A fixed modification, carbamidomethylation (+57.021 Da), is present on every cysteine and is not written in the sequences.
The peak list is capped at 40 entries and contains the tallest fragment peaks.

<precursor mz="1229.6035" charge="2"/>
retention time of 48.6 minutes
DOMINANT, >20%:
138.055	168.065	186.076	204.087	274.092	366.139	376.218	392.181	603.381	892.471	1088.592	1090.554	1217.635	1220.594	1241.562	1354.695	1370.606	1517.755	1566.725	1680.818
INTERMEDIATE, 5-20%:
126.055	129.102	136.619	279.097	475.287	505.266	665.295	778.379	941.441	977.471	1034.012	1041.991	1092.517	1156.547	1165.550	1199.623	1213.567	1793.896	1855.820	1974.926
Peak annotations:
129.102 → y1-H2O
279.097 → b2
376.218 → y3
392.181 → b3
475.287 → y4
505.266 → b4
603.381 → y5
665.295 → b5
778.379 → b6
892.471 → y8
941.441 → b7
977.471 → y16++
1034.012 → y17++
1041.991 → b17++
1088.592 → y10
1090.554 → y18++
1092.517 → b18++
1156.547 → b19++
1199.623 → y11-H2O
1213.567 → a9
1217.635 → y11
1220.594 → parent-H2O++
1241.562 → b9
1354.695 → y12
1370.606 → b10
1517.755 → y13
1566.725 → b12
1680.818 → y14
1793.896 → y15
1855.820 → b15
Call: YDLLCLYYHEPVSSDKVTQK
Assignment confidence: high
Other possibilities: nothing close
PTMs: only the fixed ones
Molecular formula: C111H168N26O35S
Error: +1.6 ppm
Share of listed intensity explained: 66%
Bond coverage: 15 of 19
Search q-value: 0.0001
Organism: Homo sapiens
Measured neutral mass: 2457.192 Da

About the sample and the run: Species of origin: Homo sapiens. Sample conditions: material: right atrium biopsy; clinical group: mitral valve regurgitation; fraction: 4. Proteins were subjected to digestion with trypsin. Fragmentation by HCD; spectra measured on Q Exactive.